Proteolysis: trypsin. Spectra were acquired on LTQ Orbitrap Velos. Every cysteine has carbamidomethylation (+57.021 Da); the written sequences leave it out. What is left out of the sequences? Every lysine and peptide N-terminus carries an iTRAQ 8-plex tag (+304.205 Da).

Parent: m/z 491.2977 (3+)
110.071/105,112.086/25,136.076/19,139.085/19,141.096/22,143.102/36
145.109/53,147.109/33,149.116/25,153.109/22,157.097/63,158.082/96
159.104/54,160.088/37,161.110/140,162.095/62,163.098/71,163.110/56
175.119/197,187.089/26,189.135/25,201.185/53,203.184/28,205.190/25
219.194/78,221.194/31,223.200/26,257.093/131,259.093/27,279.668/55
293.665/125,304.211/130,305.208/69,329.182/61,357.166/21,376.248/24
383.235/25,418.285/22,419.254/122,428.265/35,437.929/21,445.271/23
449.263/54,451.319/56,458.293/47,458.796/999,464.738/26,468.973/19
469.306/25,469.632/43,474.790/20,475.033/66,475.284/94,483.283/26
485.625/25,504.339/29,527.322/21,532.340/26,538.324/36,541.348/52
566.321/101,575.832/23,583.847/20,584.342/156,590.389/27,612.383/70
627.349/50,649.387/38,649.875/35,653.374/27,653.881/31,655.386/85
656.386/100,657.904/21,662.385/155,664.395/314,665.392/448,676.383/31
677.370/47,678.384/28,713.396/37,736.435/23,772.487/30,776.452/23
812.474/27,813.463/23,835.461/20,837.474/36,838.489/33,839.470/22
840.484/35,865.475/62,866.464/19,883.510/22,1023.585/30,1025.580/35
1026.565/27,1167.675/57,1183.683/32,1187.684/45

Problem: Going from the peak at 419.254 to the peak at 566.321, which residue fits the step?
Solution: Observed 147.067, residue mass 147.068, matched to phenylalanine (F).

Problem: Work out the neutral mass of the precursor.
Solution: 1470.871 Da, i.e. (m/z − 1.00728) × 3.

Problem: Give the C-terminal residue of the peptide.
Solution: R (arginine).

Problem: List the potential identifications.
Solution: NFLGEKR (90%)

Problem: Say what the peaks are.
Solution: imm R-NH3 112.086, y_1 175.119, y_2(2+) 304.211, b_1 419.254, y_5-NH3(2+) 445.271, precursor-NH3(3+) 485.625, y_6(2+) 527.322, a_2 538.324, b_2 566.321, y_2-NH3 590.389, b_6(2+) 649.387, b_3-NH3 662.385, b_4 736.435, y_4-NH3 776.452, a_5 837.474, b_5 865.475

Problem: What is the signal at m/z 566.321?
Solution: m/z: 566.321 | Ion: b_2 | Description: the first 2 residues (NF), charge 1+

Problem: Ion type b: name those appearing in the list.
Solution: b1, b2, b4, b5 and b6.

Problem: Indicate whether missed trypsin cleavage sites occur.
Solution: 1 altogether: after K6.

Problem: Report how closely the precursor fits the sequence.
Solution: Error -3.8 ppm vs. calculated m/z 491.2996.